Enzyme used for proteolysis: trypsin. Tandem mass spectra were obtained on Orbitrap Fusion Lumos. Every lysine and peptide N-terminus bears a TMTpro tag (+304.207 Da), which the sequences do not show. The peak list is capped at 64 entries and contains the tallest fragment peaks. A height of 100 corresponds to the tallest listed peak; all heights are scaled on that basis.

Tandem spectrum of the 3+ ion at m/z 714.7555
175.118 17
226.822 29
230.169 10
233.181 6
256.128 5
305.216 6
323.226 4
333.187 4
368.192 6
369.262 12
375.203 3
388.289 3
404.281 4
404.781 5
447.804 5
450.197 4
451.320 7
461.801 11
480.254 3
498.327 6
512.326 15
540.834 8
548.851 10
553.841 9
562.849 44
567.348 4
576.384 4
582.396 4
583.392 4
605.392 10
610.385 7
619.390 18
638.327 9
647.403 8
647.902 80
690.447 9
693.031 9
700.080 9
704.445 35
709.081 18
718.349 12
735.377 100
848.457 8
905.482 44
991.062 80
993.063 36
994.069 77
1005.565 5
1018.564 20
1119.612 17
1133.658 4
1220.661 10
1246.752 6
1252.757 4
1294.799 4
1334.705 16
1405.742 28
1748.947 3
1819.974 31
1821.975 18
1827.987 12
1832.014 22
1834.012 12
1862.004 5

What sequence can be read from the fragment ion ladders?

The 3+ precursor ion, m/z 714.7555, has neutral mass 2141.245 Da.

y ladder (C-terminus first), start = water + proton (19.018):
y1 175.118: +156.100 = R
y3 333.187: +158.069 = a gap that may be A + S, or G + T (this step gives no order)
y4 480.254: +147.067 = F
y6 638.327: +158.073 = a gap that may be A + S, or G + T (this step gives no order)
y7 735.377: +97.050 = P
y8 848.457: +113.080 = L/I
y9 905.482: +57.025 = G
y10 1018.564: +113.082 = L/I
y11 1119.612: +101.048 = T
y12 1220.661: +101.049 = T
y13 1334.705: +114.044 = N
y14 1405.742: +71.037 = A
Step from the final y ion to the whole peptide (MH+): 736.51 = K(+304.21) with the terminal +304.21

So far the sequence reads KANTTLGLP<gap 158.073>F<gap 158.069>R, with masses in place of the unread parts. Any L could be I.

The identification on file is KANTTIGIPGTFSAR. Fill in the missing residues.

The gap of 158.073 is GT, calculated 158.069.
The gap of 158.069 is SA, calculated 158.069.
Its calculated mass is 2141.245 Da, and the precursor gives 2141.245.

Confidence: 99%
Explained peaks:
y7	735.377
b7^2	647.902
b5^2	562.849
y9	905.482
b8^2	704.445
y14	1405.742
y10	1018.564
b6^2	619.390
precursor-NH3^3	709.081
y1	175.118
y11	1119.612
y13	1334.705
b4^2	512.326
b1^2	369.262
y7-NH3	718.349
b3^2	461.801
y12	1220.661
y6	638.327
b5-H2O^2	553.841
y8	848.457
b6-H2O^2	610.385
y7^2	368.192
whole tag	305.216
int PGT	256.128
b2^2	404.781
b7	1294.799
y3	333.187
y4	480.254